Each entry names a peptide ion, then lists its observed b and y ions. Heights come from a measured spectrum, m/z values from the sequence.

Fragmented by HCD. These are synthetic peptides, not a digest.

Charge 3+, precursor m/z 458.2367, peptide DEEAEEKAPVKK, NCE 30
mz 147.113 | int 250 | label y(1) / mz 236.168 | int 90 | label y(4) 2+ / mz 245.077 | int 509 | label b(2) / mz 271.687 | int 40 | label y(5) 2+
mz 275.208 | int 170 | label y(2) / mz 335.734 | int 40 | label y(6) 2+ / mz 374.119 | int 80 | label b(3) / mz 374.276 | int 30 | label y(3)
mz 400.255 | int 100 | label y(7) 2+ / mz 445.157 | int 30 | label b(4) / mz 464.777 | int 110 | label y(8) 2+ / mz 471.329 | int 340 | label y(4)
mz 500.295 | int 659 | label y(9) 2+ / mz 542.366 | int 200 | label y(5) / mz 564.817 | int 999 | label y(10) 2+ / mz 574.199 | int 20 | label b(5)
mz 629.338 | int 90 | label y(11) 2+ / mz 670.461 | int 90 | label y(6) / mz 703.242 | int 10 | label b(6) / mz 799.504 | int 90 | label y(7)
mz 902.374 | int 20 | label b(8) / mz 928.546 | int 30 | label y(8)

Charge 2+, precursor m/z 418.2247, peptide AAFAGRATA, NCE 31
mz 143.081 | int 150 | label b(2) / mz 290.150 | int 80 | label b(3) / mz 347.188 | int 40 | label y(7) 2+ / mz 418.241 | int 20 | label y(4)
mz 475.262 | int 629 | label y(5) / mz 546.299 | int 999 | label y(6) / mz 574.310 | int 10 | label b(6) / mz 693.368 | int 589 | label y(7)
mz 764.405 | int 70 | label y(8)

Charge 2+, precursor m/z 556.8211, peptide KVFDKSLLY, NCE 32
mz 182.081 | int 999 | label y(1) / mz 228.171 | int 307 | label b(2) / mz 295.165 | int 653 | label y(2) / mz 375.239 | int 154 | label b(3)
mz 409.742 | int 231 | label b(7) 2+ / mz 466.284 | int 269 | label b(8) 2+ / mz 490.266 | int 461 | label b(4) / mz 618.361 | int 384 | label b(5)
mz 623.376 | int 192 | label y(5) / mz 705.393 | int 423 | label b(6) / mz 738.403 | int 192 | label y(6) / mz 818.477 | int 615 | label b(7)
mz 885.472 | int 845 | label y(7) / mz 931.561 | int 307 | label b(8) / mz 984.540 | int 231 | label y(8)

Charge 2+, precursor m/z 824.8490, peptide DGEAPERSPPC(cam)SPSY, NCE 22
mz 173.056 | int 30 | label b(2) / mz 269.113 | int 30 | label y(2) / mz 302.098 | int 220 | label b(3) / mz 366.166 | int 999 | label y(3)
mz 373.135 | int 280 | label b(4) / mz 453.198 | int 300 | label y(4) / mz 518.738 | int 20 | label b(10) 2+ / mz 598.754 | int 20 | label b(11) 2+
mz 599.231 | int 30 | label b(6) / mz 613.229 | int 10 | label y(5) / mz 638.785 | int 729 | label y(11) 2+ / mz 642.270 | int 100 | label b(12) 2+
mz 674.304 | int 310 | label y(12) 2+ / mz 690.796 | int 90 | label b(13) 2+ / mz 710.281 | int 120 | label y(6) / mz 734.312 | int 240 | label b(14) 2+
mz 738.825 | int 20 | label y(13) 2+ / mz 755.332 | int 160 | label b(7) / mz 767.336 | int 20 | label y(14) 2+ / mz 807.334 | int 460 | label y(7)
mz 842.364 | int 390 | label b(8) / mz 894.366 | int 130 | label y(8) / mz 939.417 | int 80 | label b(9) / mz 1036.469 | int 20 | label b(10)
mz 1050.467 | int 50 | label y(9) / mz 1179.510 | int 20 | label y(10) / mz 1196.500 | int 180 | label b(11) / mz 1276.563 | int 270 | label y(11)
mz 1283.532 | int 460 | label b(12) / mz 1347.600 | int 20 | label y(12)

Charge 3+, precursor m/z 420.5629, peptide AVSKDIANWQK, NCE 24
mz 147.113 | int 130 | label y(1) / mz 171.113 | int 170 | label b(2) / mz 258.145 | int 20 | label b(3) / mz 275.171 | int 30 | label y(2)
mz 288.150 | int 20 | label y(4) 2+ / mz 323.669 | int 10 | label y(5) 2+ / mz 461.251 | int 100 | label y(3) / mz 493.259 | int 20 | label b(9) 2+
mz 501.267 | int 50 | label b(5) / mz 501.772 | int 70 | label y(8) 2+ / mz 545.288 | int 999 | label y(9) 2+ / mz 575.294 | int 220 | label y(4)
mz 594.822 | int 170 | label y(10) 2+ / mz 614.351 | int 130 | label b(6) / mz 646.331 | int 150 | label y(5) / mz 685.388 | int 40 | label b(7)
mz 759.415 | int 80 | label y(6) / mz 874.442 | int 240 | label y(7)

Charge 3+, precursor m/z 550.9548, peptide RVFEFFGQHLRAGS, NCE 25
mz 320.680 | int 999 | label y(6) 2+ / mz 503.294 | int 999 | label y(5) / mz 532.288 | int 500 | label b(4) / mz 574.785 | int 500 | label b(9) 2+
mz 640.353 | int 999 | label y(6) / mz 679.356 | int 999 | label b(5)

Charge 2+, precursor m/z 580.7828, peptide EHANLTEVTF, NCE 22
mz 166.086 | int 390 | label y(1) / mz 267.134 | int 869 | label y(2) / mz 338.146 | int 20 | label b(3) / mz 366.202 | int 60 | label y(3)
mz 398.185 | int 80 | label b(7) 2+ / mz 447.719 | int 200 | label b(8) 2+ / mz 452.189 | int 10 | label b(4) / mz 495.245 | int 20 | label y(4)
mz 498.243 | int 549 | label b(9) 2+ / mz 565.273 | int 70 | label b(5) / mz 596.293 | int 10 | label y(5) / mz 666.321 | int 70 | label b(6)
mz 795.363 | int 490 | label b(7) / mz 894.432 | int 999 | label b(8) / mz 995.479 | int 370 | label b(9)

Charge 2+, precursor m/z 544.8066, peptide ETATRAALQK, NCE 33
mz 231.098 | int 130 | label b(2) / mz 302.135 | int 60 | label b(3) / mz 343.719 | int 110 | label y(6) 2+ / mz 394.243 | int 290 | label y(7) 2+
mz 403.182 | int 50 | label b(4) / mz 429.761 | int 330 | label y(8) 2+ / mz 480.285 | int 170 | label y(9) 2+ / mz 686.431 | int 999 | label y(6)
mz 787.478 | int 759 | label y(7) / mz 858.516 | int 729 | label y(8)

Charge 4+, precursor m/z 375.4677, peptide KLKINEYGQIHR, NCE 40
mz 156.593 | int 159 | label y(2) 2+ / mz 175.119 | int 999 | label y(1) / mz 213.135 | int 21 | label y(3) 2+ / mz 242.186 | int 181 | label b(2)
mz 305.675 | int 85 | label y(5) 2+ / mz 312.178 | int 882 | label y(2) / mz 370.281 | int 21 | label b(3) / mz 387.206 | int 21 | label y(6) 2+
mz 425.262 | int 383 | label y(3) / mz 483.365 | int 11 | label b(4) / mz 553.320 | int 85 | label y(4) / mz 610.342 | int 340 | label y(5)
mz 726.451 | int 11 | label b(6) / mz 773.405 | int 106 | label y(6) / mz 902.448 | int 32 | label y(7) / mz 1016.491 | int 43 | label y(8)

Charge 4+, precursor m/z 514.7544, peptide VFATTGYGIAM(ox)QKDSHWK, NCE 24
mz 147.113 | int 30 | label y(1) / mz 247.144 | int 100 | label b(2) / mz 318.181 | int 20 | label b(3) / mz 333.192 | int 30 | label y(2)
mz 419.229 | int 20 | label b(4) / mz 420.545 | int 20 | label y(10) 3+ / mz 439.552 | int 150 | label y(11) 3+ / mz 493.906 | int 120 | label y(12) 3+
mz 512.914 | int 40 | label y(13) 3+ / mz 538.253 | int 40 | label y(8) 2+ / mz 546.596 | int 70 | label y(14) 3+ / mz 557.283 | int 30 | label y(4)
mz 573.772 | int 390 | label y(9) 2+ / mz 577.298 | int 140 | label b(6) / mz 580.279 | int 40 | label y(15) 3+ / mz 603.958 | int 70 | label y(16) 3+
mz 630.314 | int 140 | label y(10) 2+ / mz 652.981 | int 60 | label y(17) 3+ / mz 658.824 | int 999 | label y(11) 2+ / mz 740.361 | int 110 | label b(7)
mz 768.867 | int 140 | label y(13) 2+ / mz 797.383 | int 40 | label b(8) / mz 819.391 | int 140 | label y(14) 2+ / mz 869.914 | int 40 | label y(15) 2+

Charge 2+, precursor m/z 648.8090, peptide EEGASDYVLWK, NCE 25
mz 147.113 | int 270 | label y(1) / mz 259.092 | int 260 | label b(2) / mz 316.114 | int 70 | label b(3) / mz 333.192 | int 500 | label y(2)
mz 387.151 | int 40 | label b(4) / mz 446.276 | int 410 | label y(3) / mz 455.737 | int 50 | label y(7) 2+ / mz 491.256 | int 40 | label y(8) 2+
mz 519.766 | int 30 | label y(9) 2+ / mz 545.345 | int 160 | label y(4) / mz 584.288 | int 10 | label y(10) 2+ / mz 708.408 | int 250 | label y(5)
mz 823.435 | int 370 | label y(6) / mz 851.342 | int 20 | label b(8) / mz 910.467 | int 999 | label y(7) / mz 964.426 | int 20 | label b(9)
mz 981.504 | int 90 | label y(8) / mz 1038.526 | int 609 | label y(9) / mz 1167.568 | int 10 | label y(10)